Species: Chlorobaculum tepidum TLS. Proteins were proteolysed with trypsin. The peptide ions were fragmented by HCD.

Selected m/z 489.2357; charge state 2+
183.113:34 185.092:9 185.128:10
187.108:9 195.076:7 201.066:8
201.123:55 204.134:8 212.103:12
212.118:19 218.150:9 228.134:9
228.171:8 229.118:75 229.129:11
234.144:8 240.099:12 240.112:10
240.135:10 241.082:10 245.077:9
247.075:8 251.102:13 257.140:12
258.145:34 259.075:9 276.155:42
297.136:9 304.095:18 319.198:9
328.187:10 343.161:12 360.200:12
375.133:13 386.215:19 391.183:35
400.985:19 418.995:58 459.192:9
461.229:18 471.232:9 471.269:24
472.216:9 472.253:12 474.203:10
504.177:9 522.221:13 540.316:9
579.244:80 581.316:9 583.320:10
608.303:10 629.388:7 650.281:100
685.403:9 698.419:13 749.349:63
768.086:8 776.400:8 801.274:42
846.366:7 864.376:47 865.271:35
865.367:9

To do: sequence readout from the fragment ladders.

The precursor m/z of 489.2357 at charge 2+ translates to a neutral mass of 976.457 Da.

y ladder (C-terminus first), start = water + proton (19.018):
y2 276.155: +257.137 = possibly E + K, or R + T (order not shown)
y3 391.183: +115.028 = D
y4 522.221: +131.038 = M
y5 579.244: +57.023 = G
y6 650.281: +71.037 = A
y7 749.349: +99.068 = V
y8 864.376: +115.027 = D
Delta mass, final y ion to intact peptide (MH+): 113.09 = L/I

b series, read from the N-terminus, starting from a proton (1.007):
b2 229.118: +228.111 = possibly D + L/I, or E + V, or M + P (order not shown)
b3 328.187: +99.069 = V

Partial sequence: LDVAGMD[257.137]. Leu and Ile weigh the same, so both are written L.

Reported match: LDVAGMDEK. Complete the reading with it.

The gap of 257.137 is EK, calculated 257.138.
The peptide's calculated mass is 976.454 Da.

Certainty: near certain, 99%
Labelled peaks: 276.155 = y2 | 391.183 = y3 | 522.221 = y4 | 579.244 = y5 | 650.281 = y6 | 749.349 = y7 | 864.376 = y8 | 229.118 = b2 | 328.187 = b3 | 258.145 = y2-18 | 846.366 = y8-18 | 201.123 = a2 | 228.134 = internal VAG | 245.077 = internal DE | 247.075 = internal MD | 304.095 = internal GMD | 343.161 = internal DVAG | 375.133 = internal AGMD